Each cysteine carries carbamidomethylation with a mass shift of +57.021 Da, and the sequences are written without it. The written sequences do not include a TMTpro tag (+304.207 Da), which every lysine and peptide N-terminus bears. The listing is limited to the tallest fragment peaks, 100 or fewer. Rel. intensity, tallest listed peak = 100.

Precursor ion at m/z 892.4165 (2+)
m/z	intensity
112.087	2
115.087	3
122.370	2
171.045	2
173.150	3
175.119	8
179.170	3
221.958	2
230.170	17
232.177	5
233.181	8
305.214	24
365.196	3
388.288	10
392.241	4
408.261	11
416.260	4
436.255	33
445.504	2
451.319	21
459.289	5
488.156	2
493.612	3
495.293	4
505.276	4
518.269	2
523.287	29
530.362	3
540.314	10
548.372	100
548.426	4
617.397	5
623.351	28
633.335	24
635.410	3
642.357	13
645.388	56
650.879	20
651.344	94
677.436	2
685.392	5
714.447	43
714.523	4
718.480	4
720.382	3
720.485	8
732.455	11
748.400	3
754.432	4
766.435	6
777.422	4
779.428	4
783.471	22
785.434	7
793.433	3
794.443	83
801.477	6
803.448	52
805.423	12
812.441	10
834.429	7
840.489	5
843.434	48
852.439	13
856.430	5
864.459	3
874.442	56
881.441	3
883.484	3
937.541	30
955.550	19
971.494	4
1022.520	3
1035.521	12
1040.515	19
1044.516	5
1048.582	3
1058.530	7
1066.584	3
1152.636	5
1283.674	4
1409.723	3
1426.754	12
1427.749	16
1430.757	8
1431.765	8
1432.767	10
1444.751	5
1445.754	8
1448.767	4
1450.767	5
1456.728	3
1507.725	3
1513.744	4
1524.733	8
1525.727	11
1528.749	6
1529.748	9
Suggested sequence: MSQPGS(+79.97)PS(+79.97)PK (90%)
PTMs: phosphorylation on S6 and phosphorylation on S8
Elemental formula: C58[13C]14H122N14[15N]4O27P2S
Calculated monoisotopic mass: 1782.8274 Da
Error: -5.0 ppm
Explained intensity: 45%
Bond coverage: 7 of 9
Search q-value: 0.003
Measured neutral mass: 1782.818 Da
Residues the ladder does not order: S6-S8
What each peak is: 548.372 y_2+, 651.344 b_3+, 874.442 b_6-H3PO4+, 843.434 precursor-H3PO4++, 714.447 y_4-H3PO4+, 436.255 b_1+, 523.287 b_2+, 623.351 a_3+, 633.335 b_3-H2O+, 305.214 cleaved tag, 451.319 y_1+, 805.423 b_5+, 1035.521 y_7-H3PO4+, 408.261 a_1+, 617.397 y_3-H3PO4+, 495.293 a_2+, 971.494 b_7-H3PO4+, 505.276 b_2-H2O+, 777.422 a_5+, 881.441 y_5-H3PO4+, 530.362 y_2-H2O+, 748.400 b_4+, 518.269 y_7-H3PO4++

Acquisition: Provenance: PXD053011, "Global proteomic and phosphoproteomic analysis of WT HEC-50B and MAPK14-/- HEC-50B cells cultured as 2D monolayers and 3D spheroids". In terms of species, the sample is from Homo sapiens. Proteolysis: trypsin. Spectra from Orbitrap Exploris 480, fragmentation method HCD.